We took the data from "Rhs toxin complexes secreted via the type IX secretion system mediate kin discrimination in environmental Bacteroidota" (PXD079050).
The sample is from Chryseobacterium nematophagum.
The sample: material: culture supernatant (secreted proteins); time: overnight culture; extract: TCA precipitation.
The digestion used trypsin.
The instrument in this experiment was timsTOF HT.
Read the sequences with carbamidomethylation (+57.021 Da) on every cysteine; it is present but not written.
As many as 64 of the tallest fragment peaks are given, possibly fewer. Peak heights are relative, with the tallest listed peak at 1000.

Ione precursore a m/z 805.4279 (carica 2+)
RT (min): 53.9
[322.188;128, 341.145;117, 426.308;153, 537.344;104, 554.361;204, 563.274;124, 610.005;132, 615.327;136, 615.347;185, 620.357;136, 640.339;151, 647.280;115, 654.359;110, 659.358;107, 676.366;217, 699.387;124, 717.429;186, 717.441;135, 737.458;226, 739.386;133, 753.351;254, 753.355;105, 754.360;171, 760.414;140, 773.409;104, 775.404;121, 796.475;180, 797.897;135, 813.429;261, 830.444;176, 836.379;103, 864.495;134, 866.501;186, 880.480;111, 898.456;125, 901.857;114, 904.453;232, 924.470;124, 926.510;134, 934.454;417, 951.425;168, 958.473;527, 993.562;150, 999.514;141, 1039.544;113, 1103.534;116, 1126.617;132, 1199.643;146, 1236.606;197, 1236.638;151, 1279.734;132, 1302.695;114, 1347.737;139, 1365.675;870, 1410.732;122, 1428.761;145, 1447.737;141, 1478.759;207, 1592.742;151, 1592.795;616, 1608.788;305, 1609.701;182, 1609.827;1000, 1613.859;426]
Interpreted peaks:
y(11)	1410.732
b(4)	426.308
b(5)	554.361
b(6)	717.429
b(7)	864.495
b(10)	1236.638
b(11)	1365.675
b(12)	1478.759
b(5)-NH3	537.344
Sequence: KAIIQYFQDEELI
Estimated probability: 0.99
Formula: C75H116N16O23; Theoretical neutral mass: 1608.8399 Da; Mass error: +0.8 ppm; Precursor neutral mass: 1608.841 Da; Residues the ladder does not order: K1-A2, Q8-E10